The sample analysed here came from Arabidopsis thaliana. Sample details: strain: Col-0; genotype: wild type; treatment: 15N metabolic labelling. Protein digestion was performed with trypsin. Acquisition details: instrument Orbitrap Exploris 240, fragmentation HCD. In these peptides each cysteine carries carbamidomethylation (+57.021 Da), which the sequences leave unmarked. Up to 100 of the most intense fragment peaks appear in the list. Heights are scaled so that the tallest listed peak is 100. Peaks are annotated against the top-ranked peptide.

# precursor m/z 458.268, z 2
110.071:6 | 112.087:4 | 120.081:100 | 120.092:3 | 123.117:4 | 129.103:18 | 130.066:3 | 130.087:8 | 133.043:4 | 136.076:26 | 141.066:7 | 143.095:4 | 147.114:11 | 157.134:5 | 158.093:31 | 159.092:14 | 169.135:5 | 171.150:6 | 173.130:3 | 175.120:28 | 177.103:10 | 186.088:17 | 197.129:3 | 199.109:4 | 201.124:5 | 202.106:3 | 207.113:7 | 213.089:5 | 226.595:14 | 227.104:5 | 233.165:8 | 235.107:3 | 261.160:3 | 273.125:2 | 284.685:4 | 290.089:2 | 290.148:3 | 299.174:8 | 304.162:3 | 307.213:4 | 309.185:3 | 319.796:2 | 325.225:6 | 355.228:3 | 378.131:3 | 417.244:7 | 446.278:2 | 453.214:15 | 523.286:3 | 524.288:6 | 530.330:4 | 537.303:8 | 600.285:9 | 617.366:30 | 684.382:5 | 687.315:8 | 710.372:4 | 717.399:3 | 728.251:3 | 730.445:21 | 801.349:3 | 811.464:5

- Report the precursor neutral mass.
  (m/z − 1.00728) × 2 = 914.521 Da.

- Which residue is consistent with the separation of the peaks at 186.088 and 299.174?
  For a gap of 113.086, the match is leucine or isoleucine (L/I), with residue mass 113.084.

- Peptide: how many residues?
  It has 8 residues.

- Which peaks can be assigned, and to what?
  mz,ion
175.120,y1
304.162,y2
417.244,y3
530.330,y4
617.366,y5
309.185,y5++
730.445,y6
186.088,b2
299.174,b3
158.093,a2
112.087,imm. R-NH3

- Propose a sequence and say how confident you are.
  NALSILER
Reliability: firm, 99%
Other candidates: -

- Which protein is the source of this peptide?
  Tetratricopeptide SHNi-TPR domain-containing protein (At4g37210, A0A654FW96), residues 265 to 272 (shared; other genes: 3).

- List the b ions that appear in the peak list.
  b2 and b3.

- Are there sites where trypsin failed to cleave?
  Missed cleavages: none.

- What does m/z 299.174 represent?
  The peak at m/z 299.174 is assigned to b3, which represents the first 3 residues (NAL), charge 1+.